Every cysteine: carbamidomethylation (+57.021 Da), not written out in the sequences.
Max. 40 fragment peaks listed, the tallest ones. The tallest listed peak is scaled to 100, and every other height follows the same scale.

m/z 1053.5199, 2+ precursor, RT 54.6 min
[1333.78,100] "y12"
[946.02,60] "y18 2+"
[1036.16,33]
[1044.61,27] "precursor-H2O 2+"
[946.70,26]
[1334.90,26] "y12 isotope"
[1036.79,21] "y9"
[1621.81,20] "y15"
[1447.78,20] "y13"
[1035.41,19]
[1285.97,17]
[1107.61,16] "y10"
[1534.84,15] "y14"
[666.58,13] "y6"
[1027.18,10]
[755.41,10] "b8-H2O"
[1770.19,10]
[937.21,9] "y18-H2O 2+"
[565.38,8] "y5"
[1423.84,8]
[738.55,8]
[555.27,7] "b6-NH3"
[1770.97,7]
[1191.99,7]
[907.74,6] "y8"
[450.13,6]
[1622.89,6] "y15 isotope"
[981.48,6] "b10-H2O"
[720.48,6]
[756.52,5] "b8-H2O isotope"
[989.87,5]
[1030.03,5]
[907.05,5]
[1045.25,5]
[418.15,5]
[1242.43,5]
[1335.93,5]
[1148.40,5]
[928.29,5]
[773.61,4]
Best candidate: QSPTASSNPEAEQITFVTAK, 0.99
Modified residues: none
Intensity explained: 65%
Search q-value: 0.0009
Protein: DNA repair and recombination protein RAD52 (RAD52, P06778)
Residues: 301-320
Residues whose order the peaks leave open: Q1-S2, P3-A5, P9-E10, Q13-I14, F16-K20

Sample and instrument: The analysed material came from Saccharomyces cerevisiae. Sample conditions: material: daughter cells; treatment: alpha-factor synchronization; time: one cell cycle after G1 release; fraction: fraction 5. Protease for the digest: trypsin. Mass spectrometer used: LTQ Orbitrap. The fragment scans are low resolution (about ±0.5 m/z).